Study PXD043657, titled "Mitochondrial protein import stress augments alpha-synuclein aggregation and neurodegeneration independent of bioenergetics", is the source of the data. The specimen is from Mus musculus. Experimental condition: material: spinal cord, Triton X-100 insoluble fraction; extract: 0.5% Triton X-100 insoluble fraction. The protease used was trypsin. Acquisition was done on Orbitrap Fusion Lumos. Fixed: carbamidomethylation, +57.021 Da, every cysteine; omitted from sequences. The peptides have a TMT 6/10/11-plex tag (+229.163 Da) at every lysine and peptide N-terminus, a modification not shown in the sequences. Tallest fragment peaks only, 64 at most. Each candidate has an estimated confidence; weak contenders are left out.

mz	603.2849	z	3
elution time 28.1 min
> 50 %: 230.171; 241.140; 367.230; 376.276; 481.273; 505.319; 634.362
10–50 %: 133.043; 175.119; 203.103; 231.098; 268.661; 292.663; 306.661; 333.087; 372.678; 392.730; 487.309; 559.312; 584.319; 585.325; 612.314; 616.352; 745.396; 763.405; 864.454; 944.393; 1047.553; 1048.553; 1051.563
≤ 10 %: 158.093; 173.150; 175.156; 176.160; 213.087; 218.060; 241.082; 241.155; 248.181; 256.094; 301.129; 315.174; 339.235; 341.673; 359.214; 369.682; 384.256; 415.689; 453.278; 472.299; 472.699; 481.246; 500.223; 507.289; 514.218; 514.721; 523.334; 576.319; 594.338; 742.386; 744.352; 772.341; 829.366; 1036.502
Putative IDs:
* HNMCGDTEEEK (almost certain, 99%)
PTMs: only the fixed ones
Formula: C67[13C]8H120N18[15N]2O27S2
Precursor mass error: +2.6 ppm
Explained intensity: 71%
Bonds covered: 10 of 10
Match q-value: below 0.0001
Taxon: Mus musculus
Measured neutral mass: 1806.833 Da
Order not fixed by the main ion series: none
Fragment annotation: 133.043 imm. C(cam), 203.103 internal TE-CO, 213.087 internal TE-H2O, 218.060 internal CG, 230.171 intact tag, 231.098 internal TE, 241.140 b2²⁺, 306.661 b3²⁺, 333.087 internal CGD, 339.235 a1, 367.230 b1, 376.276 y1, 453.278 a2, 472.699 b6²⁺, 481.273 b2, 487.309 y2-H2O, 505.319 y2, 514.218 b7-H2O²⁺, 514.721 b7-H2O²⁺ iso1, 584.319 a3, 612.314 b3, 616.352 y3-H2O, 634.362 y3, 744.352 a4, 745.396 y4-H2O, 763.405 y4, 772.341 b4, 829.366 b5, 864.454 y5, 944.393 b6, 1036.502 y7